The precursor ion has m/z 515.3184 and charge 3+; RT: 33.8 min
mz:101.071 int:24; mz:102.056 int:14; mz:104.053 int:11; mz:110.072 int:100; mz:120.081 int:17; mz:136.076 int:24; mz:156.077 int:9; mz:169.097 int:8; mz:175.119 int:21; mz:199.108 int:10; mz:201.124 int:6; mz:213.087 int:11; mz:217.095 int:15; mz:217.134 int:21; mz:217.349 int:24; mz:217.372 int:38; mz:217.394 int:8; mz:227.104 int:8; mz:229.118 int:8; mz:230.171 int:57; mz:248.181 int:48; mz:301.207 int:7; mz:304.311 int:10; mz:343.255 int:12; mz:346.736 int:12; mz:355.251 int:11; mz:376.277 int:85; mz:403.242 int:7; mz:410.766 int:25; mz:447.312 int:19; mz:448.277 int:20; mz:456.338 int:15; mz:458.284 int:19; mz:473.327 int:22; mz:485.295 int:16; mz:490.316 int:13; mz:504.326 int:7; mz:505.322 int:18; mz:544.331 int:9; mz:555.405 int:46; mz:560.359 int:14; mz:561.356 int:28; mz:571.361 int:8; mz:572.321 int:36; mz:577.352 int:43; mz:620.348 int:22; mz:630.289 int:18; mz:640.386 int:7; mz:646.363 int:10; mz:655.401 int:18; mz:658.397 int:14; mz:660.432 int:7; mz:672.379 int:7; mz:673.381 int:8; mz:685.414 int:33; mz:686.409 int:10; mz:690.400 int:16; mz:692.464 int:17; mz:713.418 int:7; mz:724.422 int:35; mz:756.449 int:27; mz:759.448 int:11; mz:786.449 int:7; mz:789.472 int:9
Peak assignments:
- 101.071: immonium Q
- 110.072: immonium H
- 120.081: immonium F
- 230.171: cleaved tag
- 343.255: b1
- 346.736: b4^2+
- 376.277: y1
- 410.766: b5^2+
- 456.338: b2
- 490.316: y2
- 555.405: b3
- 577.352: y3
- 692.464: b4
- 724.422: y4
Best match: [TMT6plex]-LLVHQFSNK[TMT6plex]
Confidence in the match: very high, 99%
Mods: a TMT 6/10/11-plex tag on the N-terminus and a TMT 6/10/11-plex tag on K9
Molecular formula: C66[13C]8H120N16[15N]2O17
Theoretical neutral mass: 1542.9288 Da
Error: +3.0 ppm
Explained intensity: 40%
Bonds covered: 8 of 8
Organism: Rattus norvegicus
Neutral mass: 1542.933 Da
Stretches of unproven order: none

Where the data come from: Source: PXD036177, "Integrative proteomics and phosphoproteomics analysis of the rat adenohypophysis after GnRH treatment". Origin (species): Rattus norvegicus. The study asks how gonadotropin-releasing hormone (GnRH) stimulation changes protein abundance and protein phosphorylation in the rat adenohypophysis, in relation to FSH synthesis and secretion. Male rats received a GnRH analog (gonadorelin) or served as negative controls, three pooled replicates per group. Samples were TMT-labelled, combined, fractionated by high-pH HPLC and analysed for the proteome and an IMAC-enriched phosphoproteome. Sample details: material: adenohypophysis; multiplexed conditions: negative control and GnRH (gonadorelin) treated. The protein sample was treated with trypsin for digestion. Fragmentation: HCD; instrument: Q Exactive HF.